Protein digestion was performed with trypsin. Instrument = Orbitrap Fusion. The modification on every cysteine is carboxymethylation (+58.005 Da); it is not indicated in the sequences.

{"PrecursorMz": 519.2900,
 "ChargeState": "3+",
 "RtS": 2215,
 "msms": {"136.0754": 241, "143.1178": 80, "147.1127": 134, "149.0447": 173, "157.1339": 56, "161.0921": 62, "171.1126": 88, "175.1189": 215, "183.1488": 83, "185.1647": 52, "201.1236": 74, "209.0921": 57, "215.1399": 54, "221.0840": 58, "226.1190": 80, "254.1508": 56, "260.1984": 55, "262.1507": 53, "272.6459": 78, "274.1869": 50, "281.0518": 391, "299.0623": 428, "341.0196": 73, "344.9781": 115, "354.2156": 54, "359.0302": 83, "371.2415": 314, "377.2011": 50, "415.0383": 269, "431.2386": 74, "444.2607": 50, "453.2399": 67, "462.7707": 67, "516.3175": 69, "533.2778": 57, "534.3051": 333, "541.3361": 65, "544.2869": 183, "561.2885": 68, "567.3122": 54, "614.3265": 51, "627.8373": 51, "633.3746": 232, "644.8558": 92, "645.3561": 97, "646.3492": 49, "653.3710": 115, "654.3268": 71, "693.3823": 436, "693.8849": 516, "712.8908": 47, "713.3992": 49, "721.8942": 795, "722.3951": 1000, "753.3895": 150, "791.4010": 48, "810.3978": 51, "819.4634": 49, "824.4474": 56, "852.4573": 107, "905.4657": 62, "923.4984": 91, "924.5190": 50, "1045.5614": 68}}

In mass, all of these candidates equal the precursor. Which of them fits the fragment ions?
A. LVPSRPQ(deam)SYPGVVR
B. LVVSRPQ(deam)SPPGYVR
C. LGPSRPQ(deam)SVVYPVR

C. Matched fragment ions of the b and y series: 3 for A, 3 for B and 11 for C.

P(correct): 0.95
Peak labels: 136.08: imm(Y) | 143.12: a2 | 171.11: b2 | 175.12: y1 | 274.19: y2 | 354.22: y3-NH3 | 371.24: y3 | 534.31: y4 | 633.37: y5 | 644.86: y11²⁺ | 645.36: y11²⁺+i | 654.33: internal PSRPQ(deam)S | 693.38: y12²⁺ | 693.88: y12²⁺+i | 712.89: y13-H2O²⁺ | 721.89: y13²⁺ | 722.40: y13²⁺+i | 923.50: b9 | 1045.56: y9